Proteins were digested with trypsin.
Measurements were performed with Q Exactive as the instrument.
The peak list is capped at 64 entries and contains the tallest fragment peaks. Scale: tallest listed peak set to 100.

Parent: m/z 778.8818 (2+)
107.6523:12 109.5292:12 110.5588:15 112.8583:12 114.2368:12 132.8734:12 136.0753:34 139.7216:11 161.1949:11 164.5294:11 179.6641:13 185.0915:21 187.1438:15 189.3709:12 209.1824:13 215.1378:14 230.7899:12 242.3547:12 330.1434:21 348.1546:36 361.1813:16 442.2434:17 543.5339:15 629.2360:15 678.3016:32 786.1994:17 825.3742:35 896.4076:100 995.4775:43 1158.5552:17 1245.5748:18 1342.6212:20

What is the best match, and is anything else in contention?
#1 ITPSYVAFTSEGER | confident

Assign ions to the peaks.
361.1813: y3
678.3016: y6
825.3742: y7
896.4076: y8
995.4775: y9
1245.5748: y11
1342.6212: y12
215.1378: b2
187.1438: a2
185.0915: internal-PS
330.1434: internal-PSY-18
348.1546: internal-PSY
136.0753: imm(Y)